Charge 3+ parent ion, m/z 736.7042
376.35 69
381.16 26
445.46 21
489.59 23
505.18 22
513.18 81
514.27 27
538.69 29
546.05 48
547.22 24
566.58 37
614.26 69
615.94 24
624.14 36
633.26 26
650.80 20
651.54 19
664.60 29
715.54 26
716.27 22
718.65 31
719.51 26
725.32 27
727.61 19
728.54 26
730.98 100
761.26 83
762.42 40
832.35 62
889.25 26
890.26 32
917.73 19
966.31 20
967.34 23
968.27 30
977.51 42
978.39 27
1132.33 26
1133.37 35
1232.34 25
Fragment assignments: 376.35 (y1), 513.18 (y2), 614.26 (y3), 890.26 (y5), 977.51 (y6), 538.69 (y7²⁺), 832.35 (y12²⁺), 546.05 (b3), 633.26 (b4), 1132.33 (b8), 566.58 (b8²⁺), 650.80 (b10-H2O²⁺), 381.16 (y4²⁺ or b5²⁺), 761.26 (y4 or b5), 889.25 (b6 or y13²⁺), 730.98 (p-H2O³⁺), 514.27 (y2 iso1), 978.39 (y6 iso1)
Peptide: (+229.16)-SNDSQQQDVSEFTHK(+229.16) (prob. 99%)
PTMs: a TMT 6/10/11-plex tag on the N-terminus and a TMT 6/10/11-plex tag on K15 | Bond coverage: 8 of 14 | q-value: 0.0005 | Neutral mass: 2207.091 Da | Order taken from the database: S1-D3, Q5-D8, E11-F12

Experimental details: Species listed for the study: Homo sapiens and Mus musculus. Sample conditions: material: hippocampus; tmt channels: Ubqln2 knockout and wild type littermates mixed; method: TMT10-plex SPS-MS3, Orbitrap Fusion; fraction: 8. Enzyme used for proteolysis: trypsin. These are CID spectra. Fragment tolerance: 0.5 m/z.